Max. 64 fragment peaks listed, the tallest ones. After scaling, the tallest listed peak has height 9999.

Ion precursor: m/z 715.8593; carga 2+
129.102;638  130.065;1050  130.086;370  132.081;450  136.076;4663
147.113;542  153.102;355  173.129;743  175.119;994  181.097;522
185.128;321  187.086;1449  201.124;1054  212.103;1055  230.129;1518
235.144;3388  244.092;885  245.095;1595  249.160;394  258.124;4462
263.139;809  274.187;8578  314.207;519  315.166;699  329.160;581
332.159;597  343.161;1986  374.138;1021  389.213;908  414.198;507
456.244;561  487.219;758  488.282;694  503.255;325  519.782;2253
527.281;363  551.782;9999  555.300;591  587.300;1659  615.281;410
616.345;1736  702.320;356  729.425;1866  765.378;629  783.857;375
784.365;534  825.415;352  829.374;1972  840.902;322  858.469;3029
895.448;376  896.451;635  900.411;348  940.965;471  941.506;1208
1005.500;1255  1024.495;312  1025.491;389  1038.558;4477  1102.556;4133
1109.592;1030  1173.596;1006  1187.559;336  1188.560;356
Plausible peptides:
1) AWAPM[Oxidation]ELQVDVR: confident, 99%
Elemental formula: C63H99N17O19S
Calculated mass: 1429.7024 Da
Error: +1.2 ppm
Share of listed intensity explained: 68%
From protein: Killer cell lectin-like receptor subfamily G member 2 (KLRG2, A4D1S0)
Taxon: Homo sapiens
Neutral mass: 1429.704 Da
Matched peaks: y1 = 175.119, a2 = 230.129, internal PM[Oxidation] = 245.095, b2 = 258.124, y2 = 274.187, b3 = 329.160, internal QVD = 343.161, internal PM[Oxidation]E = 374.138, y3 = 389.213, internal LQVD = 456.244, internal PM[Oxidation]EL = 487.219, y4 = 488.282, y8 2+ = 503.255, y9-CH4SO 2+ = 519.782, y9 2+ = 551.782, y10-CH4SO 2+ = 555.300, y10 2+ = 587.300, internal PM[Oxidation]ELQ = 615.281, y5 = 616.345, y6 = 729.425, y7 = 858.469, y8-CH4SO = 941.506, y8 = 1005.500, b9-H2O = 1024.495, b9-H2O 13C = 1025.491, y9-CH4SO = 1038.558, y9 = 1102.556, y10-CH4SO = 1109.592, y10 = 1173.596

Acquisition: Organism: Homo sapiens. Tandem mass spectra were obtained by HCD.